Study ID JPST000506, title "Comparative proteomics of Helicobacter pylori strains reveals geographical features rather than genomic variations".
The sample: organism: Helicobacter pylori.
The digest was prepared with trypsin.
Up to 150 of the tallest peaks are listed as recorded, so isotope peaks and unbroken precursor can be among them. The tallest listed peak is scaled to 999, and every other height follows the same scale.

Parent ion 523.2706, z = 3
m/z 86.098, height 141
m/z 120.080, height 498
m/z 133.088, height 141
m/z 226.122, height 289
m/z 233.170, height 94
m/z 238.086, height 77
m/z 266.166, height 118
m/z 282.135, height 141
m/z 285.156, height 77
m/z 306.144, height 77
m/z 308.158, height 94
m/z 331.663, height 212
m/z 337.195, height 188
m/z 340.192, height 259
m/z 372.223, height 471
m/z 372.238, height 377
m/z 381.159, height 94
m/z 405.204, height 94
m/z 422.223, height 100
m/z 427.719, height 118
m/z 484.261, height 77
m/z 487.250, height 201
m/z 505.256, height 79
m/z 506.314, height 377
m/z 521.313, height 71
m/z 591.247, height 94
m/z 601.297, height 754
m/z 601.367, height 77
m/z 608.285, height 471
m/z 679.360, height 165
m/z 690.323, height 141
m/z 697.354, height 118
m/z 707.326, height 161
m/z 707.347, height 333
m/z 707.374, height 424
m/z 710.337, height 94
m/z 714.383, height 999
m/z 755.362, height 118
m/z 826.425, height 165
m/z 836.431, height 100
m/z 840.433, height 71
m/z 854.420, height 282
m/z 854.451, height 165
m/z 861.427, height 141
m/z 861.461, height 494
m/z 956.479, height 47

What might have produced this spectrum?
GEHGLNVFINDPQK
ID confidence: almost certain

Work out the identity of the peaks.
* 86.098 = immonium L/I
* 120.080 = immonium F
* 285.156 = internal GLN
* 372.223 = y3
* 381.159 = b4
* 422.223 = y7-H2O 2+
* 427.719 = b8 2+
* 484.261 = b9 2+
* 487.250 = y4
* 591.247 = b6-NH3
* 601.297 = y5
* 608.285 = b6
* 679.360 = a7
* 690.323 = b7-NH3
* 697.354 = y6-NH3
* 707.347 = b7
* 714.383 = y6
* 826.425 = a8
* 854.420 = b8
* 861.461 = y7

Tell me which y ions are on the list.
y3, y4, y5, y6 and y7.

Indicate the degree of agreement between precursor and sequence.
The theoretical value, m/z 523.2670, yields a relative error of +7.0 ppm.

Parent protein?
Ubiquinol-cytochrome c reductase cytochrome c1 subunit (fbcC, A0A377ISX3, Helicobacter pylori), residues 207 to 220 (shared; other genes: 19).